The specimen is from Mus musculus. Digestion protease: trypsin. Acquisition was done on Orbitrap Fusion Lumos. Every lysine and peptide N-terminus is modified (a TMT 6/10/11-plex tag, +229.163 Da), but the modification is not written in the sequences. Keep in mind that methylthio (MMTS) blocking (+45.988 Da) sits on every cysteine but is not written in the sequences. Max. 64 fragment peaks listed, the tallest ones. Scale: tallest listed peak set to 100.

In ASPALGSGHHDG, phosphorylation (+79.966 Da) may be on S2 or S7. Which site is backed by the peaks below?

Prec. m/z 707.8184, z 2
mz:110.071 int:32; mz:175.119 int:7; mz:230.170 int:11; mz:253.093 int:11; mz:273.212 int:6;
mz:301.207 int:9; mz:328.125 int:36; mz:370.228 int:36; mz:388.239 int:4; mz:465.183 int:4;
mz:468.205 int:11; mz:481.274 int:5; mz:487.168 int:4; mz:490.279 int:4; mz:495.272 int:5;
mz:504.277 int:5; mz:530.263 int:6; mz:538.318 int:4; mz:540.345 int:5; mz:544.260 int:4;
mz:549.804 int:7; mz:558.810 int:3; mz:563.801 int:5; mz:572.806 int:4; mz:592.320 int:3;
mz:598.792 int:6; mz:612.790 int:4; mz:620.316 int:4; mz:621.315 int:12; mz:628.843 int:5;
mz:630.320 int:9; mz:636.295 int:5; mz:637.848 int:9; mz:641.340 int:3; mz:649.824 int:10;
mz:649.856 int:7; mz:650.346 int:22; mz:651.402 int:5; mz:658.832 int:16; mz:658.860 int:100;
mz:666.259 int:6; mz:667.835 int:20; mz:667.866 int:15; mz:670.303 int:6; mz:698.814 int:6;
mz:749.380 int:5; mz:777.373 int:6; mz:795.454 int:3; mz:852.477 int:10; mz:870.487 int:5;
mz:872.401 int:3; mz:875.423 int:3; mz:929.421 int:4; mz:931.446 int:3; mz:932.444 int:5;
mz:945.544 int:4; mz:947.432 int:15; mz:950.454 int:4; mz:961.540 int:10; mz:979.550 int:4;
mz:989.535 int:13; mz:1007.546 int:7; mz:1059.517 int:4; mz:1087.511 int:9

Result: site S2, AS(ph)PALGSGHHDG. b2 at 468.205, y7 at 666.259 and y10 at 947.432 can be explained by S2 but not by S7.

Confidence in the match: 99%
Ion assignments:
328.125  y3
465.183  y4
666.259  y7
947.432  y10
301.207  b1
468.205  b2
636.295  b4
749.380  b5
950.454  b8
1087.511  b9
544.260  b9++
612.790  b10++
670.303  b11++
929.421  y10-H2O
370.228  b2-H3PO4
538.318  b4-H3PO4
651.402  b5-H3PO4
795.454  b7-H3PO4
875.423  b7-H2O
852.477  b8-H3PO4
932.444  b8-H2O
989.535  b9-H3PO4
495.272  b9-H3PO4++
563.801  b10-H3PO4++
621.315  b11-H3PO4++
273.212  a1
1059.517  a9
658.832  p-H3PO4++
698.814  p-H2O++
253.093  internal-HD
110.071  immonium H
230.170  whole tag